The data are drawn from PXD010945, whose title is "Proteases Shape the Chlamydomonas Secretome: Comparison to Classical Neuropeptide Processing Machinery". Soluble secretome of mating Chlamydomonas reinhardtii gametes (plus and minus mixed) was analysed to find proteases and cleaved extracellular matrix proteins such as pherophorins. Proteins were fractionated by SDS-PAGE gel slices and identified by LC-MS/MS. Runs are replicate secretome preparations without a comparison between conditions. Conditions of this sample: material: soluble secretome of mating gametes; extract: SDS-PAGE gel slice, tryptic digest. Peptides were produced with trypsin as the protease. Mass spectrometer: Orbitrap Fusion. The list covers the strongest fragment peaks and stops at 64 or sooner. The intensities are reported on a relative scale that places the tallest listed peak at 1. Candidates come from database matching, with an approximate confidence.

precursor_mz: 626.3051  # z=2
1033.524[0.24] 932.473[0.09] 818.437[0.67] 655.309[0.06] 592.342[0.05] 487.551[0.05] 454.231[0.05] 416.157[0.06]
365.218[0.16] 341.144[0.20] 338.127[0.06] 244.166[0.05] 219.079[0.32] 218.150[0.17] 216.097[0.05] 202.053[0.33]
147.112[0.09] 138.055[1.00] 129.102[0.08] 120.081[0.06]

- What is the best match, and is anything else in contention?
  - AM[Oxidation]TNPENLFAK (prob. 99%)

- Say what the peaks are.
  {"imm F": 120.081, "y1-H2O": 129.102, "y1": 147.112, "int(TN)": 216.097, "y2": 218.150, "b2": 219.079, "int(NPE)": 341.144, "y3": 365.218, "b4-H2O": 416.157, "int(PENL)": 454.231, "y5": 592.342, "y7": 818.437, "y8": 932.473, "y9": 1033.524}

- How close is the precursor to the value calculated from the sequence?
  Computed m/z 626.3055, giving -0.7 ppm error.

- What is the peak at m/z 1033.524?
  That peak, m/z 1033.524, is y9: the last 9 residues (TNPENLFAK), charge 1+.

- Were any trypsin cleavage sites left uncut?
  It has none.